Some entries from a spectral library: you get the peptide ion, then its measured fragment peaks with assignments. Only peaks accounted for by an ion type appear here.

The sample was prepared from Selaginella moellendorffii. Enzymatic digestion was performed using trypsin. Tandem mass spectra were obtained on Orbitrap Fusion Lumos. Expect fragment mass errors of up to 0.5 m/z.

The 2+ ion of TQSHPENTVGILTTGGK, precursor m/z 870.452
> mz[454.30]=10 b4
> mz[463.38]=8 y5
> mz[576.45]=11 y6
> mz[746.63]=13 y8
> mz[747.65]=7 y8 isotope
> mz[794.33]=11 b7
> mz[861.53]=27 precursor-18^2+
> mz[1286.94]=100 y13
> mz[1287.97]=35 y13 isotope
Chance of being right: 99%

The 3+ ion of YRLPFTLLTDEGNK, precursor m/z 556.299
> mz[244.30]=8 y2-17
> mz[388.85]=12 y7^2+
> mz[445.35]=9 y8^2+
> mz[446.50]=47 b7^2+
> mz[503.16]=95 b8^2+
> mz[544.75]=100 b9-18^2+
> mz[663.44]=50 y6
> mz[677.57]=9 b5
> mz[776.59]=25 y7
> mz[777.64]=13 y7 isotope
> mz[778.71]=14 b6
> mz[779.63]=8 b6 isotope
> mz[891.78]=17 b7
> mz[892.78]=11 b7 isotope
Chance of being right: 99%

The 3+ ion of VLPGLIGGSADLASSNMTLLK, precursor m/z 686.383
> mz[373.44]=3 y3
> mz[474.46]=8 y4
> mz[480.44]=7 b5
> mz[547.64]=9 b12^2+
> mz[583.20]=17 b13^2+
> mz[593.59]=14 b6
> mz[594.58]=5 b6 isotope
> mz[605.48]=8 y5
> mz[650.60]=7 b7
> mz[719.56]=12 y6
> mz[720.54]=6 y6 isotope
> mz[733.29]=11 y15^2+
> mz[789.84]=10 y16^2+
> mz[792.79]=15 b17^2+
> mz[806.70]=14 y7
> mz[807.64]=6 y7 isotope
> mz[843.27]=11 b18^2+
> mz[890.91]=27 b19-18^2+
> mz[893.71]=36 y8
> mz[894.72]=16 y8 isotope
> mz[923.46]=100 y19^2+
> mz[956.48]=29 b20^2+
> mz[964.73]=15 y9
> mz[965.82]=7 y9 isotope
> mz[980.81]=11 b11
> mz[981.78]=5 b11 isotope
> mz[1093.90]=6 b12
> mz[1094.84]=4 b12 isotope
> mz[1164.93]=6 b13
> mz[1166.00]=3 b13 isotope
Chance of being right: 99%